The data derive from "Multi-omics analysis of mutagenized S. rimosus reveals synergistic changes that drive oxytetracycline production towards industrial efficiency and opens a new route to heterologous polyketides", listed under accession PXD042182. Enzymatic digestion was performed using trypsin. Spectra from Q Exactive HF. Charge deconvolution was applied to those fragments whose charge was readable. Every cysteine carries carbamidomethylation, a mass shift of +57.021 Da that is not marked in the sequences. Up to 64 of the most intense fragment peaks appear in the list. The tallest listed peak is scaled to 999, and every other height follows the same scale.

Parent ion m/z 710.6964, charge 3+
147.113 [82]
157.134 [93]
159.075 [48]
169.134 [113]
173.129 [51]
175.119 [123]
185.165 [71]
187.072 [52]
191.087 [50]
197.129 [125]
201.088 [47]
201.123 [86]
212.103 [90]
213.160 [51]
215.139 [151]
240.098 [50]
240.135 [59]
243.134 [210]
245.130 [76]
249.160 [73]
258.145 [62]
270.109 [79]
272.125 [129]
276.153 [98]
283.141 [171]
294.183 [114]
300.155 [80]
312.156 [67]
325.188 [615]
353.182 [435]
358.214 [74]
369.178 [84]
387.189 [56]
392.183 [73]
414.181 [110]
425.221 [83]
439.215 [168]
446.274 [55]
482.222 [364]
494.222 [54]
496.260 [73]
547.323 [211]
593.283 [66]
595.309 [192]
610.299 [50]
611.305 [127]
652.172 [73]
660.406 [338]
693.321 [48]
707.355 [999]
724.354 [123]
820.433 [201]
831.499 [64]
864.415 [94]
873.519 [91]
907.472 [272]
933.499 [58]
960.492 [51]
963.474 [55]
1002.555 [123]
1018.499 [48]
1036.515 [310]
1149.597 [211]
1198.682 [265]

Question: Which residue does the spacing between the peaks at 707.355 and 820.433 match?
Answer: Difference 113.078, in line with leucine or isoleucine (L/I) (residue mass 113.084).

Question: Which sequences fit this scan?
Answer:
#1 [Gln->pyro-Glu]-QGAIEIEGTVIESLPNAMFK	99%

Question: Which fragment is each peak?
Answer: 147.113 is y1 | 159.075 is internal-GT | 173.129 is internal-TV-CO | 185.165 is internal-VI-CO | 187.072 is internal-EG | 201.123 is internal-TV | 212.103 is a3 | 213.160 is internal-VI | 215.139 is internal-IE-CO | 240.098 is b3 | 240.135 is internal-GTV-H2O | 243.134 is internal-IE | 258.145 is internal-GTV | 283.141 is internal-PNA | 294.183 is y2 | 300.155 is internal-IEG | 325.188 is a4 | 353.182 is b4 | 387.189 is internal-EGTV | 414.181 is internal-PNAM | 425.221 is y3 | 482.222 is b5 | 496.260 is y4 | 595.309 is b6 | 610.299 is y5 | 707.355 is y6 | 724.354 is b7 | 820.433 is y7 | 864.415 is b9-H2O | 907.472 is y8 | 963.474 is b10-H2O | 1018.499 is y9-H2O | 1036.515 is y9 | 1149.597 is y10